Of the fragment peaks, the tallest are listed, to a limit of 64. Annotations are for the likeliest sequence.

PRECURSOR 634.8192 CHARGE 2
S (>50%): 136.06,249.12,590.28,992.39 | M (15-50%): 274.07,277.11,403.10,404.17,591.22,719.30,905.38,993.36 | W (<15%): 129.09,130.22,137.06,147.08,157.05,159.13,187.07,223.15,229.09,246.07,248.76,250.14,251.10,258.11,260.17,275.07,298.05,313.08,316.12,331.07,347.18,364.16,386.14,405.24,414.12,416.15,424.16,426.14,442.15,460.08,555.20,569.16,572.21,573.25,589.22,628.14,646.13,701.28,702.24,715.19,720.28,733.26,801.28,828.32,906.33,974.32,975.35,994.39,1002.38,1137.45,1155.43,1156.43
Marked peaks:
147.08 → y_1 +K
260.17 → y_2 +I
347.18 → y_3 +S
404.17 → y_4 +G
590.28 → y_5 +W
719.30 → y_6 +E
905.38 → y_7 +W
992.39 → y_8 +S
1155.43 → y_9 +Y
277.11 → b_2 +LY
364.16 → b_3 +S
129.09 → y_1-H2O
386.14 → y_4-H2O
572.21 → y_5-H2O
701.28 → y_6-H2O
974.32 → y_8-H2O
1137.45 → y_9-H2O
249.12 → a_2
136.06 → immonium Y
159.13 → immonium W
405.24 → y_4 M+1
591.22 → y_5 M+1
720.28 → y_6 M+1
906.33 → y_7 M+1
993.36 → y_8 M+1
1156.43 → y_9 M+1
Putative peptide: LYSWEWGSIK
How sure: 0.99
PTMs: none; Elemental formula: C62H85N13O16; Theoretical neutral mass: 1267.6237 Da; Precursor mass error: +0.1 ppm; Share of listed intensity explained: 74%; Source protein: MscS Mechanosensitive ion channel (Tery_4761, Q10VK9); Location: 250-259

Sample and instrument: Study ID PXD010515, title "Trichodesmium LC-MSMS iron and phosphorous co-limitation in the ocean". The sample is from Trichodesmium erythraeum IMS101. Recorded for this sample: strain: IMS101. The proteins underwent trypsin digestion. MS used: Orbitrap Fusion. Fragment masses are of low resolution, good to about 0.5 m/z.